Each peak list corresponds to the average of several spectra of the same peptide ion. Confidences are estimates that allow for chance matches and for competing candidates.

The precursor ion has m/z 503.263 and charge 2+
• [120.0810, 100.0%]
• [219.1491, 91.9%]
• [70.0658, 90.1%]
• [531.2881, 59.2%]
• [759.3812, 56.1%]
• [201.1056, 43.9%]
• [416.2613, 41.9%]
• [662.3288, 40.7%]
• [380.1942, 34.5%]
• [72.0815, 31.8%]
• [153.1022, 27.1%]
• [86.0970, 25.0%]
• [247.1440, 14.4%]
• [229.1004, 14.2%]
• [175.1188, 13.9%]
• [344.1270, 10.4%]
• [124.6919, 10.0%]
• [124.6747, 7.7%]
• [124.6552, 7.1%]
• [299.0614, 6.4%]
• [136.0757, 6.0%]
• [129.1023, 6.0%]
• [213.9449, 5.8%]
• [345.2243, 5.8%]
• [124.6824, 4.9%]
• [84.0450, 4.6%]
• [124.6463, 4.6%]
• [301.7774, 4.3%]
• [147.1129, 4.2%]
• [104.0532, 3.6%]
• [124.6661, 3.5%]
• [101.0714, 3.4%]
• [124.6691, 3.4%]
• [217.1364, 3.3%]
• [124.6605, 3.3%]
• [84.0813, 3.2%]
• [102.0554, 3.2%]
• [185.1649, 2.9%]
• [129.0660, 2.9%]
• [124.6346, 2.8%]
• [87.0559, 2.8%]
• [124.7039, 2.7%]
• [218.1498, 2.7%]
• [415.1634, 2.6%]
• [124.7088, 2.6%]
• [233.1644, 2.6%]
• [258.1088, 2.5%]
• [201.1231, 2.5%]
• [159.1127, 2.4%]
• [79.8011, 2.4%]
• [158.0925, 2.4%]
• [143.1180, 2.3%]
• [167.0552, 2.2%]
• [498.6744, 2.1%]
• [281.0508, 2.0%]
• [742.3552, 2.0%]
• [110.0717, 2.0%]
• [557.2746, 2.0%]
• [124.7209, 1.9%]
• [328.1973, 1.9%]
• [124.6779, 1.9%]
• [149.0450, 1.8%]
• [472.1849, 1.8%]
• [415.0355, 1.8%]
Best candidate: FVPMDAGLR (99%)
Mods: none
Theoretical neutral mass: 1004.5113 Da
Explained intensity: 81%
Protein: 2-hydroxy-6-oxononadienedioate/2-hydroxy-6-oxononatrienedioate hydrolase (mhpC, P77044)
Protein's organism: Escherichia coli
Order not fixed by the main ion series: F1-V2, G7-L8
Annotated peaks: 70.07: imm(P); 72.08: imm(V); 86.10: imm(L/I); 101.07: AG-CO internal; 104.05: imm(M); 120.08: imm(F); 129.07: AG internal; 158.09: y1-NH3; 175.12: y1; 201.11: PM-CO internal; 219.15: a2; 229.10: PM internal; 247.14: b2; 328.20: y3-NH3; 344.13: PMD internal; 345.22: y3; 380.19: y7++; 415.16: PMDA internal; 416.26: y4; 472.18: PMDAG internal; 531.29: y5; 662.33: y6; 742.36: y7-NH3; 759.38: y7

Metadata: The sample derives from Escherichia coli. Ions fragmented via HCD.